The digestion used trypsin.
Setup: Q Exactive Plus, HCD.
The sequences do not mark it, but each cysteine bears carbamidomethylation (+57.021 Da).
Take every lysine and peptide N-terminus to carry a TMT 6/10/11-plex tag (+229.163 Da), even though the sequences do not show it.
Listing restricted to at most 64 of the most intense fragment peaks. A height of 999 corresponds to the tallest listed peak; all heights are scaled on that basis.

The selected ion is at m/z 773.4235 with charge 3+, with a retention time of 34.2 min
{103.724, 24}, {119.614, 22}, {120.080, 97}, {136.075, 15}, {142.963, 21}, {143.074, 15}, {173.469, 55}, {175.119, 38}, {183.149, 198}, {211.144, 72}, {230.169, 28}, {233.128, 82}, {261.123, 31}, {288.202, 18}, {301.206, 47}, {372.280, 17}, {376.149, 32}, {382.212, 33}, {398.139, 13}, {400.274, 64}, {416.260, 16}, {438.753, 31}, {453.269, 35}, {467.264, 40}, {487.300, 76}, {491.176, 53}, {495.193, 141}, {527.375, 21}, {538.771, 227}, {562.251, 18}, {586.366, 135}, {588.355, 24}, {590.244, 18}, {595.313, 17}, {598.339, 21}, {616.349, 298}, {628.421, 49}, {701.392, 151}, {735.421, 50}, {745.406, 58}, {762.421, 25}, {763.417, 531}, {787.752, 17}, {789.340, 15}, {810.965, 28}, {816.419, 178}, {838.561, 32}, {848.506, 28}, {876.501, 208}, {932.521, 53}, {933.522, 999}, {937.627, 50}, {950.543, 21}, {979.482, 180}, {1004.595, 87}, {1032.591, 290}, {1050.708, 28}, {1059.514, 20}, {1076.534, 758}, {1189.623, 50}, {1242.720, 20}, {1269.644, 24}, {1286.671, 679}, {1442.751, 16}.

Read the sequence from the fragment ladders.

The precursor at m/z 773.4235, charge 3+, has a neutral mass of 2317.249 Da.

The y series goes from the C-terminus, and its starting value is water plus a proton (19.018):
y1 175.119: +156.101 = R
y2 288.202: +113.083 = L/I
y3 416.260: +128.058 = Q
y5 586.366: +170.106 = a gap that may be A + V, or G + L/I (this step gives no order)
y6 701.392: +115.026 = D
y7 816.419: +115.027 = D
y8 979.482: +163.063 = Y
y9 1076.534: +97.052 = P
y10 1189.623: +113.089 = L/I
y11 1286.671: +97.048 = P
y13 1442.751: +156.080 = a gap that may be G + V (this step gives no order)
Taking the last y ion from MH+ leaves 875.50 = residues not identified by this step

The b-ion series, read from the N-terminus, with a start of 1.007 (one proton):
b1 301.206: +300.199 = A with the terminal +229.16
b2 400.274: +99.068 = V
b4 616.349: +216.075 = a gap that may be D + T, or E + S (this step gives no order)
b5 763.417: +147.068 = F
b6 876.501: +113.084 = L/I
b7 933.522: +57.021 = G
b8 1032.591: +99.069 = V
b10 1242.720: +210.129 = a gap that may be L/I + P (this step gives no order)

Sequence with mass gaps: AV{216.075}FLGVPLPYDD{170.106}QLR. Mass does not tell L from I, so L stands for either.

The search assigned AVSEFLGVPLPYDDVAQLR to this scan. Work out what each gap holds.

- SE: calculated 216.075, observed 216.075
- VA: calculated 170.106, observed 170.106
Its calculated mass is 2317.252 Da, and the precursor gives 2317.249.

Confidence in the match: 0.99
Identified fragments: 120.080 is imm F | 136.075 is imm Y | 175.119 is y(1) | 183.149 is internal-PL-CO | 211.144 is internal-PL | 230.169 is cleaved tag | 233.128 is internal-PY-CO | 261.123 is internal-PY | 288.202 is y(2) | 301.206 is b(1) | 372.280 is a(2) | 376.149 is internal-PYD | 400.274 is b(2) | 416.260 is y(3) | 491.176 is internal-PYDD | 538.771 is y(9)++ | 586.366 is y(5) | 588.355 is a(4) | 590.244 is internal-PYDDV | 595.313 is y(10)++ | 598.339 is b(4)-H2O | 616.349 is b(4) | 701.392 is y(6) | 735.421 is a(5) | 745.406 is b(5)-H2O | 763.417 is b(5) | 816.419 is y(7) | 848.506 is a(6) | 876.501 is b(6) | 933.522 is b(7) | 979.482 is y(8) | 1004.595 is a(8) | 1032.591 is b(8) | 1059.514 is y(9)-NH3 | 1076.534 is y(9) | 1189.623 is y(10) | 1242.720 is b(10) | 1269.644 is y(11)-NH3 | 1286.671 is y(11) | 1442.751 is y(13)